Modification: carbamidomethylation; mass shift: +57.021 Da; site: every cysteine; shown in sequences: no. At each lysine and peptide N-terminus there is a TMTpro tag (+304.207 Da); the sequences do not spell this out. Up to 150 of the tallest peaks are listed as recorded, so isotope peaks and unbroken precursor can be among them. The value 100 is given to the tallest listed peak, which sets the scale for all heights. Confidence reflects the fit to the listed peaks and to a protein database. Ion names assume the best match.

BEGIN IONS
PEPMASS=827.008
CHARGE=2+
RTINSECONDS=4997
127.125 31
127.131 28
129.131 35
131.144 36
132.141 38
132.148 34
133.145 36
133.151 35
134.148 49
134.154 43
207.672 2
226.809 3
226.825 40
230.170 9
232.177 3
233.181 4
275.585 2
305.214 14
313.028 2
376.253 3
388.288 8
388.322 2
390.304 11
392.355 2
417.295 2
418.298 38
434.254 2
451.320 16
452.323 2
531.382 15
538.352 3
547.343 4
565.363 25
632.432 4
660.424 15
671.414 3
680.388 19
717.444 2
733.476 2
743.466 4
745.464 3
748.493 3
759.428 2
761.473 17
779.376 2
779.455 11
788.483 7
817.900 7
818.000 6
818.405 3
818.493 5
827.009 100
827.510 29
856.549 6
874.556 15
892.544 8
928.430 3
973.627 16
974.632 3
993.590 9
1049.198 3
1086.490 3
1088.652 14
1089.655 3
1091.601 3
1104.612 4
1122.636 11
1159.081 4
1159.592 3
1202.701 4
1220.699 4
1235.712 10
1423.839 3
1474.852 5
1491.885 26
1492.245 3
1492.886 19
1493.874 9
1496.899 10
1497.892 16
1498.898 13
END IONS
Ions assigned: y1 +K (451.320) | y2 +N (565.363) | y3 +D (680.388) | y4 +V (779.455) | y5 +L (892.544) | y6 +T (993.590) | y7 +E (1122.636) | y8 +I (1235.712) | b1 +L (418.298) | b2 +I (531.382) | b3 +E (660.424) | b4 +T (761.473) | b5 +L (874.556) | b6 +V (973.627) | b7 +D (1088.652) | b8 +N (1202.701) | y7-H2O (1104.612) | b4-H2O (743.466) | b5-H2O (856.549) | a1 (390.304) | a3 (632.432) | a4 (733.476) | precursor-H2O++ (818.000) | precursor++ (827.009) | cleaved tag (305.214) | reporter ion (127.125) | reporter ion (127.131) | reporter ion (129.131) | reporter ion (131.144) | reporter ion (132.141) | reporter ion (132.148) | reporter ion (133.145) | reporter ion (133.151) | reporter ion (134.148) | reporter ion (134.154) | y1 13C (452.323) | precursor++ 13C (827.510) | b6 13C (974.632) | b7 13C (1089.655)
Possible identities:
  LIETLVDNK: 99%
Mods: only the fixed ones
Calculated monoisotopic mass: 1652.0006 Da
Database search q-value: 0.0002
Protein: DNA ligase (ligA, Q6MRL9)
Taxon: Bdellovibrio bacteriovorus
Precursor neutral mass: 1652.001 Da

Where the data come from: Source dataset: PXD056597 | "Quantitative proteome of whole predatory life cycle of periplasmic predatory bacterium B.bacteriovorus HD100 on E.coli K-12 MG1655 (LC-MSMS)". Biological source: Bdellovibrio bacteriovorus HD100. Sample conditions: strain: HD100 and K-12 MG1655; material: cell pellet; genotype: wild type; medium: Ca/HEPES buffer. The enzyme used for digestion was trypsin. The data come from Orbitrap Fusion Lumos.